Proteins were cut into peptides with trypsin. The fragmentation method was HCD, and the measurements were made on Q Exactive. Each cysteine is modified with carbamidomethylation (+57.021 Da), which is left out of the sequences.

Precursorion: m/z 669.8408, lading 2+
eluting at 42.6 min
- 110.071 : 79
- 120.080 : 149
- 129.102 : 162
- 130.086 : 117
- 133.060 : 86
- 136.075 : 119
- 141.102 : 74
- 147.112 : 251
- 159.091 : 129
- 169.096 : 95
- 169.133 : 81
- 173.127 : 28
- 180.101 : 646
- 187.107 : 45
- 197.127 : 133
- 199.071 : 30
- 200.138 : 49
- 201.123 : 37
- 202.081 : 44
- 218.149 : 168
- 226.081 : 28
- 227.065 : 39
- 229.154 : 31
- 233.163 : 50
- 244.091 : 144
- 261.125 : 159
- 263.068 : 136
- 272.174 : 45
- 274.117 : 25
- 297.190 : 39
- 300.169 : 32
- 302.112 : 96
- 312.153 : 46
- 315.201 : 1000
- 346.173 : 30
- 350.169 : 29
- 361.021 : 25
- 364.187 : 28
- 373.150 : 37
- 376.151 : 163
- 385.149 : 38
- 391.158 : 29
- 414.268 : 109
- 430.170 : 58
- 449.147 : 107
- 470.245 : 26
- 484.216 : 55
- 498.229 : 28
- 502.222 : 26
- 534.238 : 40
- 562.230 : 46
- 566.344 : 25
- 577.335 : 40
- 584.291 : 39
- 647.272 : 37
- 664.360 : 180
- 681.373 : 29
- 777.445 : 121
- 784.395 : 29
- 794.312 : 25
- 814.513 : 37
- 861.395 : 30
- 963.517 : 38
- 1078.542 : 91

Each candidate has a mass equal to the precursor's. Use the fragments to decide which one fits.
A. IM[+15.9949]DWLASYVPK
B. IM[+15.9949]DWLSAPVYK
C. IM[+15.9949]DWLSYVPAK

Answer: C
A count of matched b and y ions gives 8 for A, 9 for B and 12 for C.

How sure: firm, 99%
Marked peaks: 147.112 y1, 218.149 y2, 315.201 y3, 414.268 y4, 577.335 y5, 664.360 y6, 777.445 y7, 963.517 y8, 1078.542 y9, 261.125 b2, 376.151 b3, 562.230 b4, 129.102 y1-18, 130.086 y1-17, 200.138 y2-18, 201.123 y2-17, 297.190 y3-18, 197.127 b2-64, 312.153 b3-64, 498.229 b4-64, 534.238 a4, 141.102 int. PA-28, 169.096 int. PA, 263.068 int. M[+15.9949]D, 272.174 int. WL-28, 274.117 int. DW-28, 300.169 int. WL, 302.112 int. DW, 346.173 int. LSY-18, 350.169 int. SYV, 364.187 int. LSY, 449.147 int. M[+15.9949]DW, 136.075 imm Y, 159.091 imm W